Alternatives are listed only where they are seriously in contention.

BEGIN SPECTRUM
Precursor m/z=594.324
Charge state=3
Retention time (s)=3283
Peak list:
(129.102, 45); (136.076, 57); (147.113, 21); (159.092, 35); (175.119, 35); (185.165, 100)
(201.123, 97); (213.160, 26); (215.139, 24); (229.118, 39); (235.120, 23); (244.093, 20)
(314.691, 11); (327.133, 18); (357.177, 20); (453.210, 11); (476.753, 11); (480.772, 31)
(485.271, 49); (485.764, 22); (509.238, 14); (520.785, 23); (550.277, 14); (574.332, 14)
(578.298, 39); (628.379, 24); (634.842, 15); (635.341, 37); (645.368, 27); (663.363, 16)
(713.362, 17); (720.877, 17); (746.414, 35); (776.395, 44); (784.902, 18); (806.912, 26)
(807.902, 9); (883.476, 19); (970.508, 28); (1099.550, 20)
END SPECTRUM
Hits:
1) LVQDLLESHTASLQAR - 99%
Modified residues: none; Elemental formula: C76H129N23O26; Intensity explained: 39%; Cleavages seen: 10 of 15; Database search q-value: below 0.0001; Protein: Midasin (Mdn1, A2ANY6); Location: 2402-2417; Taxon: Mus musculus; Precursor neutral mass: 1779.950 Da; Order not shown by the fragments: L1-V2, S12-A15
Assignments: 175.12 y1, 185.17 a2, 213.16 b2, 357.18 internal-QDL, 476.75 y9-H2O 2+, 550.28 y10 2+, 574.33 y5, 645.37 y6, 663.36 y12 2+, 720.88 y13 2+, 746.41 y7, 776.40 y14-NH3 2+, 784.90 y14 2+, 883.48 y8, 970.51 y9, 1099.55 y10

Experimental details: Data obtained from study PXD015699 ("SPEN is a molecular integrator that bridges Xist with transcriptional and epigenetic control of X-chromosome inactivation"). The sample was obtained from Mus musculus. Proteins were digested with trypsin. Measured on Q Exactive HF-X (HCD).